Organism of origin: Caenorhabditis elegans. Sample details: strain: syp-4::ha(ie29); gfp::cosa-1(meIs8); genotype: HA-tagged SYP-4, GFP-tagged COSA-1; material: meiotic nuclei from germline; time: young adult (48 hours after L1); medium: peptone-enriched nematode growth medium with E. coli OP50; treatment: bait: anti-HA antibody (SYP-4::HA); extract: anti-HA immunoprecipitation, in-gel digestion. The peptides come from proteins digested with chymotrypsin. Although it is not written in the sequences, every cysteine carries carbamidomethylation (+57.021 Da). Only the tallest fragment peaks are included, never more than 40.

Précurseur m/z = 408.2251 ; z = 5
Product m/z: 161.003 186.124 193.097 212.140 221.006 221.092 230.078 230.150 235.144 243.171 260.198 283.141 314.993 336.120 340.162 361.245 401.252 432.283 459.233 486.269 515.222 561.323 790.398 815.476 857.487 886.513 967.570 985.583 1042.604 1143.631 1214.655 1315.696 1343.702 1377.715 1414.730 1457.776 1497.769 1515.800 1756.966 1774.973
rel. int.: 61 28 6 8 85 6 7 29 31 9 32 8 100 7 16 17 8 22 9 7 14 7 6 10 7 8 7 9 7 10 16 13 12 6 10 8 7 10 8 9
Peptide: VYGDGKKGSKKVNDEATKL (probable)
Monoisotopic mass: 2036.0902 Da; Precursor mass error: -0.5 ppm; Intensity explained: 24%; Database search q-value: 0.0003; From protein: Trifunctional enzyme subunit alpha, mitochondrial (ech-1.2, Q9GYT0); Taxon: Caenorhabditis elegans; Precursor neutral mass: 2036.089 Da; Stretches of unproven order: V1-Y2, G3-V12, N13-D14, K18-L19
Fragment assignments: internal GDG 230.078; a2 235.144; y2-NH3 243.171; y2 260.198; internal YGD 336.120; y3 361.245; internal KKGS 401.252; y4 432.283; y5 561.323; y7 790.398; y17-H2O 1756.966; y17 1774.973